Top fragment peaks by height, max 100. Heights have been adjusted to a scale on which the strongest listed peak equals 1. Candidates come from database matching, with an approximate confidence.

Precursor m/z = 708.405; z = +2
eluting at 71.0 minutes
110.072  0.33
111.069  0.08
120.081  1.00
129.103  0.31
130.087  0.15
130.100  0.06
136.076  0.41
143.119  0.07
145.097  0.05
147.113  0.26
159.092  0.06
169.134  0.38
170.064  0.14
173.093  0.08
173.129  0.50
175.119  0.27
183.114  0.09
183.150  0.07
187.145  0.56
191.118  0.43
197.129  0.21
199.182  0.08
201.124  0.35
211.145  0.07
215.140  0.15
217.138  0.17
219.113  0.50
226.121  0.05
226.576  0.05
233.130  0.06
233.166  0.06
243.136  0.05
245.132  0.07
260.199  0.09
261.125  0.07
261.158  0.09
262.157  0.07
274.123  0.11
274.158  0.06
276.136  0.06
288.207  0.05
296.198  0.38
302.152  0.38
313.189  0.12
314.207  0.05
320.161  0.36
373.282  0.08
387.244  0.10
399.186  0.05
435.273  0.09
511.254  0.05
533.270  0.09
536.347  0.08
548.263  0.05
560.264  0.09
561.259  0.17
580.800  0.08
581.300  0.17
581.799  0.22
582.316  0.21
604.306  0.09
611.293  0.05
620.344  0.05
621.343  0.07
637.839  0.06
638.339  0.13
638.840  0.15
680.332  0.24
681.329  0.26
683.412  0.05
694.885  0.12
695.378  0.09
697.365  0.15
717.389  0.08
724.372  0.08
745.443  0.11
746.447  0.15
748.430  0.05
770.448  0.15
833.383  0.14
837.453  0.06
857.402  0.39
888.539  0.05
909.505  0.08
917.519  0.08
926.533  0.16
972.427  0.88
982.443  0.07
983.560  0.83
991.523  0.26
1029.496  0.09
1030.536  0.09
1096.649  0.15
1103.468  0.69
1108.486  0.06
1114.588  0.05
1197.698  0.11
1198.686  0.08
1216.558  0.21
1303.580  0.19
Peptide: FATIGGVSFYLLK
Est. probability: 99%
Other possibilities: none close
PTMs: none | Theoretical neutral mass: 1414.7860 Da | Cleavages seen: 10 of 12 | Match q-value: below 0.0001 | Order not shown by the fragments: F1-A2, G6-V7
Labelled peaks: y1 147.113, y2 260.199, y3 373.282, y4 536.347, y5 683.412, y6 770.448, y8 926.533, y9 983.560, y10 1096.649, y11 1197.698, b2 219.113, b3 320.161, y1-H2O 129.103, y1-NH3 130.087, y8-NH3 909.505, b3-H2O 302.152, a2 191.118, int. SFYL 511.254, immonium F 120.081, immonium Y 136.076
Probably co-isolated: HLSDPFGNNLLTVIAGTAER, charge 3, m/z 709.04; its peaks: y1 175.119, y5 533.270, y6 604.306, y7 717.389, b9 982.443

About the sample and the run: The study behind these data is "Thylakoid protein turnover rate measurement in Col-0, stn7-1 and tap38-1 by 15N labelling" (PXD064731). The sample analysed here came from Arabidopsis thaliana. Recorded for this sample: strain: Col-0; genotype: wild type; treatment: 15N metabolic labelling. Digestion of the proteins employed trypsin. The peptide ions were fragmented by HCD; the mass spectrometer was Orbitrap Exploris 240.